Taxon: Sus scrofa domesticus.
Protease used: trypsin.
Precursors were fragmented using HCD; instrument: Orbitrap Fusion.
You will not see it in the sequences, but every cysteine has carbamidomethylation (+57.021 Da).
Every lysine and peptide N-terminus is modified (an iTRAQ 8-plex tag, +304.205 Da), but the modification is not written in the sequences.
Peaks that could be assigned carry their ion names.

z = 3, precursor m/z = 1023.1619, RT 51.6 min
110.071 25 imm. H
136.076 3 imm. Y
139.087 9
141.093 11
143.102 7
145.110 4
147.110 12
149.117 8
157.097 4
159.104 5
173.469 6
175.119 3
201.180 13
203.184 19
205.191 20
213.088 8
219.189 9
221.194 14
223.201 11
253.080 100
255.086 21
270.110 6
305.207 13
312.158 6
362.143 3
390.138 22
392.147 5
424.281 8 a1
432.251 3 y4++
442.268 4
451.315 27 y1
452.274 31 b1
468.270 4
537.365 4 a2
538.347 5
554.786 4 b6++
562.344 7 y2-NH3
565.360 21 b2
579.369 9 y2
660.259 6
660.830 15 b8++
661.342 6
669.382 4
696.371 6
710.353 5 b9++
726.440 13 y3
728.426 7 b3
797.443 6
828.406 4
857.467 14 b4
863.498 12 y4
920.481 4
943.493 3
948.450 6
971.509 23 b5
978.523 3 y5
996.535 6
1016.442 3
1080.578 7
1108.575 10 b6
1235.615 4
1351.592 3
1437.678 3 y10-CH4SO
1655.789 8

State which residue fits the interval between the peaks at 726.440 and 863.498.
Gap 137.058: histidine (H), residue mass 137.059.

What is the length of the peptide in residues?
20 residues.

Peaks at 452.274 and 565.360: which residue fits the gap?
Here the gap is 113.086, a match for leucine or isoleucine (L/I) with its residue mass of 113.084.

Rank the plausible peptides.
FIYENHPDVFSDSSM[Oxidation]DHFQK 0.99

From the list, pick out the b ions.
b1, b2, b3, b4, b5, b6, b8 and b9.

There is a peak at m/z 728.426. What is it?
The ion b3 gives the peak at m/z 728.426; it corresponds to the first 3 residues (FIY), charge 1+.

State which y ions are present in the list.
y1, y2, y3, y4 and y5.

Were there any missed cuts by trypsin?
Zero.